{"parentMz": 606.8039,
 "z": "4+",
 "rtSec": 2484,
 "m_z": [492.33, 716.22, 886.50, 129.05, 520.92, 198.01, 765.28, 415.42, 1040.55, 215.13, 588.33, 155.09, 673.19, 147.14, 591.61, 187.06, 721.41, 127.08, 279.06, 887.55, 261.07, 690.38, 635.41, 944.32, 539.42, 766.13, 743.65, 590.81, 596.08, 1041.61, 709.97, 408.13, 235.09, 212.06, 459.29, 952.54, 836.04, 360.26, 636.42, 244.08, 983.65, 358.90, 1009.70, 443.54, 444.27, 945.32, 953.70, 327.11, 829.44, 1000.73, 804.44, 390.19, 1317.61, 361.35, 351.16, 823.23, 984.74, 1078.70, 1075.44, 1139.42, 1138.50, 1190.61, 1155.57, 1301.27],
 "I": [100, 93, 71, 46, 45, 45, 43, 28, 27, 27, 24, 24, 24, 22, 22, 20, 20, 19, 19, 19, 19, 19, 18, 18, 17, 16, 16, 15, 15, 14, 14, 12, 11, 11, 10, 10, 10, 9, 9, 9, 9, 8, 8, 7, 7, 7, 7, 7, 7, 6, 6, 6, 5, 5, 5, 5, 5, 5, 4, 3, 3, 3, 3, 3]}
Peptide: M[Oxidation]MEIMTREVQTNDLKEVVNK (prob. 50%); alternatively MM[Oxidation]EIMTREVQTNDLKEVVNK (prob. 45%)
Measured neutral mass: 2423.186 Da
Interpreted peaks under the best match: y_1 147.14; y_2 261.07; y_3 360.26; y_4 459.29; y_5 588.33; y_6 716.22; y_6^2+ 358.90; y_7 829.44; y_7^2+ 415.42; y_8 944.32; y_15^2+ 886.50; y_15^3+ 591.61; y_16^2+ 952.54; y_17^3+ 673.19; b_2 279.06; b_3 408.13; b_4 520.92; b_16^2+ 983.65; y_1-H2O 129.05; y_2-NH3 244.08; y_9-H2O 1040.55; b_3-H2O 390.19; y_16^3+ or y_11-H2O^2+ 635.41; y_8 M+1 945.32; y_9-H2O M+1 1041.61

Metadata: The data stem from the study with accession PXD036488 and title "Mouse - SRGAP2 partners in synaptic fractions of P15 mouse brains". Taxonomy: Mus musculus. Conditions of this sample: strain: Swiss; material: brain synaptic membrane fraction; time: postnatal day 15; extract: co-immunoprecipitation, on-bead tryptic digest. Proteins were digested with trypsin. The mass spectrometer used was Orbitrap Fusion, with HCD as the fragmentation method. Fragments were measured at unit resolution, so match them within 0.5 m/z.